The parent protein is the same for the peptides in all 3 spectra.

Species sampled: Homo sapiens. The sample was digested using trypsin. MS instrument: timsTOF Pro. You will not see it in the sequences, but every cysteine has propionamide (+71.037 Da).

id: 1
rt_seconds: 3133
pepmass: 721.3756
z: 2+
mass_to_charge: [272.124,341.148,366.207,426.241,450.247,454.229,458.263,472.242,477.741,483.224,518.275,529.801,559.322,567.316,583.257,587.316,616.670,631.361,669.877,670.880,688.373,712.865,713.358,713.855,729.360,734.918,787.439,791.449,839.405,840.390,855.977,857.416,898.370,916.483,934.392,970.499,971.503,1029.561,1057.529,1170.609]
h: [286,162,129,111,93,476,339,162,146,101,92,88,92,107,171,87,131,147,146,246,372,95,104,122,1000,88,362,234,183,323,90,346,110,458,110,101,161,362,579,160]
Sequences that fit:
1. GDVISIQPCPDVK	99%
Peak labels:
272.12: b3
454.23: b5-H2O
458.26: y4
472.24: b5
567.32: b6-H2O
583.26: internal PCPDV
712.87: precursor-NH3++
729.36: y6
839.41: y7-H2O
840.39: y7-NH3
857.42: y7
970.50: y8
1057.53: y9
1170.61: y10

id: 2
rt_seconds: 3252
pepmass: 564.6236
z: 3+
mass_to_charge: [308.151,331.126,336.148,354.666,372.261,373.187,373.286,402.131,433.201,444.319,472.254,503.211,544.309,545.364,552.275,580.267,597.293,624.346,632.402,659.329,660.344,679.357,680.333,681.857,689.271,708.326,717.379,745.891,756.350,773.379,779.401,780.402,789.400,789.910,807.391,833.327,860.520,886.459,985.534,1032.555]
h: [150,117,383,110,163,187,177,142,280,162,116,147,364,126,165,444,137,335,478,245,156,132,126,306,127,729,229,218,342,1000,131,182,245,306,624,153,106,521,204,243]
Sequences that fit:
1. (+43.01)-ASGADSKGDDLSTAILK	85%
Peak labels:
331.13: internal SGAD
373.29: y3
444.32: y4
545.36: y5
624.35: y12++
632.40: y6
681.86: y13++
708.33: b15-NH3++
717.38: y14++
745.89: y15++
773.38: b16++
780.40: y16-H2O++
789.40: y16++
860.52: y8
1032.56: y10

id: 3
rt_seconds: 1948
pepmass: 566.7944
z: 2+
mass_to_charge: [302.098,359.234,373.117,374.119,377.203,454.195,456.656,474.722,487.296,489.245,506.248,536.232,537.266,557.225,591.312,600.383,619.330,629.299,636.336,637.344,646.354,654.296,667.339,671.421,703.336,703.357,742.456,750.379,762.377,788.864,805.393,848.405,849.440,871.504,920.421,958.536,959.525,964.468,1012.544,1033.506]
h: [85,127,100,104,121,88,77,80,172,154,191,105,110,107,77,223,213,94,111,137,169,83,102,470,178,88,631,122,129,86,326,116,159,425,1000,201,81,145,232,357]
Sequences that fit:
1. CSEAALQAIR	99%
Peak labels:
359.23: y3
373.12: b3-H2O
487.30: y4
600.38: y5
671.42: y6
742.46: y7
871.50: y8
958.54: y9

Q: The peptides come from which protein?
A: Transitional endoplasmic reticulum ATPase (VCP, P55072).

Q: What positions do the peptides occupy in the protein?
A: ASGADSKGDDLSTAILK (2-18), GDVISIQPCPDVK (97-109), CSEAALQAIR (415-424).

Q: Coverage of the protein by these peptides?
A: A total of 40 of 806 residues (5%).